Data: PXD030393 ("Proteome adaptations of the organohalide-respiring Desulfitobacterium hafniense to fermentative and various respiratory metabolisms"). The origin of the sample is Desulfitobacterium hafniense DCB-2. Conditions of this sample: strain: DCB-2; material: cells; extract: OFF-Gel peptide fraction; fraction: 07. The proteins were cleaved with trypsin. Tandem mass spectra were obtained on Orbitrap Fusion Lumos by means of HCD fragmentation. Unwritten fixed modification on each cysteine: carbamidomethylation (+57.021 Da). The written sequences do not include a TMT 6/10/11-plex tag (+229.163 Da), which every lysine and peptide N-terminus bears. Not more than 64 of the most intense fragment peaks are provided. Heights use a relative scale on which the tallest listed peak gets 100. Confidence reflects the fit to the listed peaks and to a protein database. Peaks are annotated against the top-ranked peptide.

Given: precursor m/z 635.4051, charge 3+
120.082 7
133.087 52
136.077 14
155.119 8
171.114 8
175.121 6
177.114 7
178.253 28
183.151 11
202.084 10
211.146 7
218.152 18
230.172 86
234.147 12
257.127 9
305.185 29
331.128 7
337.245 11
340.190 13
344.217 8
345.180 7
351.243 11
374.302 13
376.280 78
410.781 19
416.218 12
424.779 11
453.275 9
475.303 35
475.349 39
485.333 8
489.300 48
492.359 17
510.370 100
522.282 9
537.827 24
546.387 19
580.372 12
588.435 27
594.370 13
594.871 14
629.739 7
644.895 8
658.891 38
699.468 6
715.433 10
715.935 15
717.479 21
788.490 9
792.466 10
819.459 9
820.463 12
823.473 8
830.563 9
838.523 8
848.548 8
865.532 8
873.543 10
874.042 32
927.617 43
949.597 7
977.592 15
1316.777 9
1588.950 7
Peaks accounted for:
120.082,imm F
230.172,whole tag
340.190,internal EPL
344.217,b1
351.243,b2++
376.280,y1
424.779,b3++
453.275,internal PLEL
475.349,y2
489.300,b4++
537.827,b5++
588.435,y3
594.370,b6++
594.871,b6++ isotope
658.891,b7++
699.468,y4-H2O
715.433,b8++
715.935,b8++ isotope
717.479,y4
830.563,y5
848.548,b3
927.617,y6
949.597,a4
977.592,b4
1316.777,b7
Best candidate: NKFEPLELVK
Confidence: very high, 99%
Precursor mass error: +9.6 ppm; Cleavages seen: 9 of 9; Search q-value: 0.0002; Protein match: DNA polymerase I (polA, B8FU82); Location: 422-431; Protein's organism: Desulfitobacterium hafniense; Measured neutral mass: 1903.193 Da; Order not shown by the fragments: none